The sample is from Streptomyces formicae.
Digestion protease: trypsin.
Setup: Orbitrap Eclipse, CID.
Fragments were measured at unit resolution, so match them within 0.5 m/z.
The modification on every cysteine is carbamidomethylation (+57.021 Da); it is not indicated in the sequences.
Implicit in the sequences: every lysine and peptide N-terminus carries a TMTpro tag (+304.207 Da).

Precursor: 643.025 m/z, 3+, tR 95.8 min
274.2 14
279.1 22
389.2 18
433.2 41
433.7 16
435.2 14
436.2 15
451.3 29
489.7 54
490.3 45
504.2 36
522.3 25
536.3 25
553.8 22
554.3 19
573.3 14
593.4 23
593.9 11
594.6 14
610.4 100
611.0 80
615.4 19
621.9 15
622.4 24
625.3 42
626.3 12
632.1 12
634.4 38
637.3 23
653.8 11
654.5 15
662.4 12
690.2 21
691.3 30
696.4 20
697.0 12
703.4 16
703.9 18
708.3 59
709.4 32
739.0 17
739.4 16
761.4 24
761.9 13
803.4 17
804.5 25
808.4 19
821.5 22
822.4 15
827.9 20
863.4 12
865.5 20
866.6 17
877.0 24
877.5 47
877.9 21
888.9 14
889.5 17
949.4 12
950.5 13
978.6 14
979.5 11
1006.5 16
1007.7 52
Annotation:
- 610.4: b9++
- 708.3: y6+
- 489.7: b7++
- 877.5: b14++
- 709.4: y6+ isotope
- 536.3: y4+
- 637.3: y5+
- 821.5: y7+
- 553.8: b8++
- 865.5: b6+
- 808.4: b5+
- 389.2: y3+
- 274.2: y2+
- 978.6: b7+
- 949.4: y8+
Hits:
1. TLAAFGLQLATM(ox)DVR, probability 99%
Monoisotopic mass: 1926.0569 Da
Protein: Phosphoenolpyruvate carboxylase (ppc, A0A291Q9V6)
Protein positions: 396-410
Organism: Streptomyces formicae
Observed mass: 1926.053 Da